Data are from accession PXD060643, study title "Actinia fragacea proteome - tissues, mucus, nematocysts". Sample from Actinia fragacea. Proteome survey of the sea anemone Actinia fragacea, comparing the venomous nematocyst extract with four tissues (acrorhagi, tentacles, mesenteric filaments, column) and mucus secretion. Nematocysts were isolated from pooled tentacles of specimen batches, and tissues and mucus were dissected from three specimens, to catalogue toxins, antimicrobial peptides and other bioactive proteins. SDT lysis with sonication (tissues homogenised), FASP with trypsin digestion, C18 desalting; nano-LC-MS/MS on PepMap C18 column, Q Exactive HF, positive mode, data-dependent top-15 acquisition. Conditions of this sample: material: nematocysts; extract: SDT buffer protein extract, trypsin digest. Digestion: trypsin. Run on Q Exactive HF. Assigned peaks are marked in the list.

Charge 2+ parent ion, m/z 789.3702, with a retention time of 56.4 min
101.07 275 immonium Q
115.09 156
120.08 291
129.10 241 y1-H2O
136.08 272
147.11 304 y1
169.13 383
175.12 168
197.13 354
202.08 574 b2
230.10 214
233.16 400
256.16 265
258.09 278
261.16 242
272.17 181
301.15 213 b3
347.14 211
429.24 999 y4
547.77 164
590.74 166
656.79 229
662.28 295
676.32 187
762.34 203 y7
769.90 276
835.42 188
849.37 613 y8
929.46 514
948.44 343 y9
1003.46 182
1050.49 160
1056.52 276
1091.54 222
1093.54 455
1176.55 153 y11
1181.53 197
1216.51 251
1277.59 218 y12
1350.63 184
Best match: SNVTDLVSSMDPQGK
Confidence: good
Mods: none; Elemental formula: C64H108N18O26S; Theoretical neutral mass: 1576.7403 Da; Bonds covered: 8 of 14; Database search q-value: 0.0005; Precursor neutral mass: 1576.726 Da